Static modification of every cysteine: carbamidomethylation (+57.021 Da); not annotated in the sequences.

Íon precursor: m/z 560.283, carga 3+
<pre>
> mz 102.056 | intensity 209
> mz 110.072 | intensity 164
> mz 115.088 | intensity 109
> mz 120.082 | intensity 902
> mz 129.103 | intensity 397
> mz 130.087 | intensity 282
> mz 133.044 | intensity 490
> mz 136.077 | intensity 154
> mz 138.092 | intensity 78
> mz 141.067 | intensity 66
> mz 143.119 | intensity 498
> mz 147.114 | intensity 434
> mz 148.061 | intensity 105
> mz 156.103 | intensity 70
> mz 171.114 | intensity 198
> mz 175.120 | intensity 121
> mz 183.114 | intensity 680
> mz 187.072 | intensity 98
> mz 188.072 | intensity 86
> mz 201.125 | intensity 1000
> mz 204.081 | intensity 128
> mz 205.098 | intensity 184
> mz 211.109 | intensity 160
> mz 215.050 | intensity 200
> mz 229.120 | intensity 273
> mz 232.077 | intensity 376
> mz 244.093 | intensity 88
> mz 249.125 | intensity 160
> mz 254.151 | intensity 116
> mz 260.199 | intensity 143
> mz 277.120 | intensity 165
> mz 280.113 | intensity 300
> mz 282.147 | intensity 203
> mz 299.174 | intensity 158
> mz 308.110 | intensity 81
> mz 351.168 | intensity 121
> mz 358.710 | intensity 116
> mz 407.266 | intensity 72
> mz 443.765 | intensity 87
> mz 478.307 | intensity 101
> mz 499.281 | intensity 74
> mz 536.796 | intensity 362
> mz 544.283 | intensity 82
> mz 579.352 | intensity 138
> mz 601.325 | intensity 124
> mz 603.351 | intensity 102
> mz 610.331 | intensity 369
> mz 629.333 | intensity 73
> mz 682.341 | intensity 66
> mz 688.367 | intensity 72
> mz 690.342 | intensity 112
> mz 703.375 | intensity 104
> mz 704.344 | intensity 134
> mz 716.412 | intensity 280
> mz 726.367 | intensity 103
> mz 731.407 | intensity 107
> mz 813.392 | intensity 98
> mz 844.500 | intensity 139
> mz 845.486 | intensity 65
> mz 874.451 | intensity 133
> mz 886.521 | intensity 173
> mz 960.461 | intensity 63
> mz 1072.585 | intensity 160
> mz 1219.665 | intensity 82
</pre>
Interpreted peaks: 102.06: a1 | 110.07: imm. H | 120.08: imm. F | 129.10: y1-18 | 130.09: y1-17 | 133.04: imm. C(cam) | 143.12: internal-VA-28 | 147.11: y1 | 171.11: internal-VA | 187.07: internal-GE | 201.13: a2 | 204.08: internal-AC-28 | 205.10: internal-FG | 211.11: b2-18 | 229.12: b2 | 232.08: internal-AC | 244.09: internal-GEG | 260.20: y2 | 280.11: internal-CF-28 | 282.15: b3-18 | 308.11: internal-CF | 358.71: y6^2 | 407.27: y3 | 443.77: y8^2 | 478.31: y4 | 499.28: y9-18^2 | 536.80: y10^2 | 579.35: y5 | 601.33: y11-18^2 | 610.33: y11^2 | 690.34: y12^2 | 716.41: y6 | 886.52: y8 | 1072.59: y10 | 1219.67: y11
Best hit: EVACFGEGIHTAFLK
P(correct): 99%
Modifications: only the fixed ones; Elemental formula: C76H115N19O22S; Calculated mass: 1677.8185 Da; Share of listed intensity explained: 70%; Order not shown by the fragments: E1-V2, G6-E7, G8-I9

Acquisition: The sample analysed here came from Homo sapiens. The sample: method: Q Exactive, LC-MS/MS. Fragmentation type: HCD.